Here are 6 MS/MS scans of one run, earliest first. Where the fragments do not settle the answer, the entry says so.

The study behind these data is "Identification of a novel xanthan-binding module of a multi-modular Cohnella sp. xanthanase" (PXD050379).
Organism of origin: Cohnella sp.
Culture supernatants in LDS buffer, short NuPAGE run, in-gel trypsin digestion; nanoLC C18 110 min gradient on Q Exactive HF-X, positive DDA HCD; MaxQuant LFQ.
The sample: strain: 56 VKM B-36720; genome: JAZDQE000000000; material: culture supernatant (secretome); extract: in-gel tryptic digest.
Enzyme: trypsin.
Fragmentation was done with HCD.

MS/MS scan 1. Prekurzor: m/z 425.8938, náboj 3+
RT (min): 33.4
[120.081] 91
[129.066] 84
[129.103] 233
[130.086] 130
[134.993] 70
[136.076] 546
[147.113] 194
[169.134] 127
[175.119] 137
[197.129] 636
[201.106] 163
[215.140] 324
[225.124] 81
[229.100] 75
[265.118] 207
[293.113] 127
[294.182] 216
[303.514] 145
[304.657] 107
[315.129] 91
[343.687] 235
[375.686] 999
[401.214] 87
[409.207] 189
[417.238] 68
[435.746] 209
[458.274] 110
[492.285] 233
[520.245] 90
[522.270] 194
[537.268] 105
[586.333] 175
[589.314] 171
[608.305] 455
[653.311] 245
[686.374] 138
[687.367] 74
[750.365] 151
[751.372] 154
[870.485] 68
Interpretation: none found

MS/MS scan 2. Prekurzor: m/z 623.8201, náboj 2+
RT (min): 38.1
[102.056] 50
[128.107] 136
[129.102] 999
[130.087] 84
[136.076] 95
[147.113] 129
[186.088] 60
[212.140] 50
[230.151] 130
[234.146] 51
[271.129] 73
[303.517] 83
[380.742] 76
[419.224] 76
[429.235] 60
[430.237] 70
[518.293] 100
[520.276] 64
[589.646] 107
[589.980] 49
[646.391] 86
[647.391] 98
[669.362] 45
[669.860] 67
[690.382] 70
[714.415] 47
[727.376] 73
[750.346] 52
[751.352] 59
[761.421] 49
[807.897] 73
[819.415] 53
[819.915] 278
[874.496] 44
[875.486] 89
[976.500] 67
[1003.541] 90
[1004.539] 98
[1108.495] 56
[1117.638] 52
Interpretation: [+42.0106]-IDTNAGLGTTNK
Probability correct: 35%
Identified fragments:
- 128.107: a1
- 129.102: y1-18
- 130.087: y1-17
- 147.113: y1
- 271.129: b2
- 429.235: y9-18^2
- 520.276: y5
- 690.382: y7
- 727.376: b7
- 761.421: y8
- 976.500: y10

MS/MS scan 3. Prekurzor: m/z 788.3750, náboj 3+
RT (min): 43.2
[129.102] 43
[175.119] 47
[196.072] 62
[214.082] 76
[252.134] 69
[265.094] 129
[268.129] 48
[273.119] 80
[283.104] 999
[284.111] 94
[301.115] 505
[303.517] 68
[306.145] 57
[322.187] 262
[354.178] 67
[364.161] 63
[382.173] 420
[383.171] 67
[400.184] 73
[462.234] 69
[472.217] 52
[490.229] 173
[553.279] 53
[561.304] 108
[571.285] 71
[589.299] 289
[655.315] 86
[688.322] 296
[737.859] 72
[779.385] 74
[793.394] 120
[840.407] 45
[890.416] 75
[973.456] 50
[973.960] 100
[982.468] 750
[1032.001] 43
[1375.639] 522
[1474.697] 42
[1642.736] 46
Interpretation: [+42.0106]-NGSVPSTGFVPAGNQDGNGKDFR
Probability correct: 40%
Identified fragments:
- 175.119: y1
- 196.072: b2-18
- 214.082: b2
- 273.119: a3
- 283.104: b3-18
- 301.115: b3
- 306.145: internal-TGF
- 322.187: y2
- 382.173: b4-18
- 400.184: b4
- 490.229: internal-PSTGF
- 589.299: internal-PSTGFV
- 688.322: y13^2
- 737.859: y14^2
- 793.394: y7
- 890.416: y17^2
- 973.456: y19-18^2
- 973.960: y19-17^2
- 982.468: y19^2
- 1032.001: y20^2
- 1375.639: y13
- 1474.697: y14

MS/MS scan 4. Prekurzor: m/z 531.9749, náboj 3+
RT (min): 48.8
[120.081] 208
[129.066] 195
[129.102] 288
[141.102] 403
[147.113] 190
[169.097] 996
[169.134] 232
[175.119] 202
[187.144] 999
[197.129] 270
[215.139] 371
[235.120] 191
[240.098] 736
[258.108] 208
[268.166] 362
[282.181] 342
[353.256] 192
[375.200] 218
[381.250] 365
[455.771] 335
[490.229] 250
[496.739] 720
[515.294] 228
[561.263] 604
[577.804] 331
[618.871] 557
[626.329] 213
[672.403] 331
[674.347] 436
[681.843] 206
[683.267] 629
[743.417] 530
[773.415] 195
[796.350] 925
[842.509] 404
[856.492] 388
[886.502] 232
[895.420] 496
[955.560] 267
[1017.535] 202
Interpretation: EQVPAIVIEVPRDK selected as M+1
Probability correct: 99%
Elemental formula: C71H121N19O22; Share of listed intensity explained: 25%; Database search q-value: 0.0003
Identified fragments:
- 129.102: y1-18
- 147.113: y1
- 240.098: b2-18
- 258.108: b2
- 268.166: internal-VPA
- 282.181: internal-PAI
- 381.250: internal-VPAI
- 515.294: y4
- 618.871: y11^2
- 856.492: y7
- 955.560: y8

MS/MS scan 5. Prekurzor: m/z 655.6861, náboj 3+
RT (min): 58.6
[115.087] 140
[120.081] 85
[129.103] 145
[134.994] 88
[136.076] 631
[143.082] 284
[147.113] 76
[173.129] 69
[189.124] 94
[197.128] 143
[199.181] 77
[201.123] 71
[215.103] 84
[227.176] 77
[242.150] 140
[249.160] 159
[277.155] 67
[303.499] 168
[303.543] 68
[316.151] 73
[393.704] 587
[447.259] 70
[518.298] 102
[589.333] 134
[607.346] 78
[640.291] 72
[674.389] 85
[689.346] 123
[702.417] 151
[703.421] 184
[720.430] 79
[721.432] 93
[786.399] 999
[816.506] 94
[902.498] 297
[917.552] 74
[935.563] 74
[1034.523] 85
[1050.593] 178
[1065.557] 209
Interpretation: GFKVELLDYLPGDEAGIK selected as M+1
Probability correct: 90%
Elemental formula: C91H142N20O28; Share of listed intensity explained: 58%; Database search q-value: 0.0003
Identified fragments:
- 120.081: immonium F
- 129.103: y1-18
- 136.076: immonium Y
- 147.113: y1
- 199.181: internal-LL-28
- 227.176: internal-LL
- 242.150: internal-AGI
- 249.160: internal-YL-28
- 277.155: internal-YL
- 393.704: y8^2
- 674.389: b6
- 689.346: y7
- 786.399: y8
- 902.498: b8
- 1065.557: b9

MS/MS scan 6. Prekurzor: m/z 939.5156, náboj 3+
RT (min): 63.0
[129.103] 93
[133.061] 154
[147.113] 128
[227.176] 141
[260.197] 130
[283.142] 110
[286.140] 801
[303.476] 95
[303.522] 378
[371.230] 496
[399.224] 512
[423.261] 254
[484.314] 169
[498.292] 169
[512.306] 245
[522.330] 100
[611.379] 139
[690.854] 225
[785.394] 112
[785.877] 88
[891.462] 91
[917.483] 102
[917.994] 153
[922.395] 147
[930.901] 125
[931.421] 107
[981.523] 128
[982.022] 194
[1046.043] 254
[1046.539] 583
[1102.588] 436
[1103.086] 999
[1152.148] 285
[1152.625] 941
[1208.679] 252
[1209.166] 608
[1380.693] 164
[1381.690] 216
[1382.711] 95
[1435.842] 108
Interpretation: LGDIVVLEQSRPVPFDEEIALAYLK selected as M+2
Probability correct: 70%
Could also be: LGDIVLVEQSRPVPFDEEIALAYLK selected as M+2 10%; LGDIVVLEQ[+0.9840]SRPVPFDEEIALAYLK selected as M+1 10%
Identified fragments (best match):
- 129.103: y1-18
- 147.113: y1
- 260.197: y2
- 286.140: b3
- 371.230: a4
- 399.224: b4
- 423.261: y3
- 498.292: b5